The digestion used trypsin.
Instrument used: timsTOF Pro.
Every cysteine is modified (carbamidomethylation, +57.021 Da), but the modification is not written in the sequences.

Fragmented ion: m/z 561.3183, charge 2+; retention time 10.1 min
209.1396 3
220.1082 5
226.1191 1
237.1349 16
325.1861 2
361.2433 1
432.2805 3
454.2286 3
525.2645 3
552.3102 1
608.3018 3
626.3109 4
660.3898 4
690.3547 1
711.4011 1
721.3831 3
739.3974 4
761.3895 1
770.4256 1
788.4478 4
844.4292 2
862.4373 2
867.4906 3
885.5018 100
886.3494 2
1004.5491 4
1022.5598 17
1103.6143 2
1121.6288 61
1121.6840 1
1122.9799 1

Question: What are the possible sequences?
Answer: VHPQVEATLK
P(correct): 0.99

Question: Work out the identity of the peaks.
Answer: 885.5018 -> y8; 1121.6288 -> precursor; 1022.5598 -> y9; 237.1349 -> b2; 660.3898 -> y6; 626.3109 -> internal PQVEAT; 788.4478 -> y7; 1004.5491 -> y9-H2O; 525.2645 -> internal PQVEA; 209.1396 -> a2; 454.2286 -> internal PQVE; 432.2805 -> y4; 867.4906 -> y8-H2O; 325.1861 -> internal PQV; 844.4292 -> b8-H2O; 862.4373 -> b8; 761.3895 -> b7; 690.3547 -> b6; 361.2433 -> y3; 226.1191 -> internal PQ; 552.3102 -> precursor-H2O++

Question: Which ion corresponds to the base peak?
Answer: m/z 885.5018: y8, the last 8 residues (PQVEATLK), charge 1+.

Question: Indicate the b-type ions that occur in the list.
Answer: b2, b6, b7 and b8.

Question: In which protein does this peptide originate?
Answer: Large ribosomal subunit protein bL9 (rplI, B2URE5), residues 135 to 144.